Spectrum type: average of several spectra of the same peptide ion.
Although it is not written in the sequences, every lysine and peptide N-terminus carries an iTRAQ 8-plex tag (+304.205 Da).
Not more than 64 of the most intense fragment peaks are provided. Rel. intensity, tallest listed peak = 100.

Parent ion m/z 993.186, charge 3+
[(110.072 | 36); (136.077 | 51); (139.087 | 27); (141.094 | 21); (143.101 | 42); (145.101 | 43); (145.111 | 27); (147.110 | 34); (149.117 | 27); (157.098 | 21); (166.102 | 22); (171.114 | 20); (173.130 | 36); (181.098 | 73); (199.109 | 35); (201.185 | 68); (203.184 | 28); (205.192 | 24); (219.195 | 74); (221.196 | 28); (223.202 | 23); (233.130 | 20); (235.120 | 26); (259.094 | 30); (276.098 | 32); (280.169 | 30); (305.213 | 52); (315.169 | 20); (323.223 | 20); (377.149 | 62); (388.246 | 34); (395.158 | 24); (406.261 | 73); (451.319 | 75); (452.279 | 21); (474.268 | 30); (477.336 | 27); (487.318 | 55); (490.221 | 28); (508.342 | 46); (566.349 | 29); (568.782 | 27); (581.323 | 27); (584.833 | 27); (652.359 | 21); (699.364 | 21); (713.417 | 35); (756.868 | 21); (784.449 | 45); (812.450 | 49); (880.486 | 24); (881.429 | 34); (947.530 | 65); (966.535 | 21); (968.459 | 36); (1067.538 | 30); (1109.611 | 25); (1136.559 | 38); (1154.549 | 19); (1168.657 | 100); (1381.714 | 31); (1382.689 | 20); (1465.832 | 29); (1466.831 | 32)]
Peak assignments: y1 +K = 451.319; y2 +G = 508.342; y4 +FE = 784.449; y8 = 1168.657; y8 2+ = 584.833; y11 +PTV = 1465.832; b1 +F = 452.279; b2 +E = 581.323; b3 +A = 652.359; b6 +GGD = 881.429; b7 +S = 968.459; b8 +V = 1067.538; b9 +S = 1154.549; b11 +IN = 1381.714; b9-H2O = 1136.559; internal-SIN = 315.169; tag ion = 305.213; y11 iso1 = 1466.831
Sequence: FEAGGDSVSINMPTVPTSVFEGK
Certainty: secure, 99%
Matched intensity: 30% | From protein: Uncharacterized fimbrial-like protein YehD (yehD, P33343) | Residues: 43-65 | Taxon: Escherichia coli | Order not fixed by the main ion series: G4-D6, I10-N11, P13-V15, P16-V19, F20-E21

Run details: The sample was sourced from Escherichia coli. The spectra were recorded with HCD fragmentation.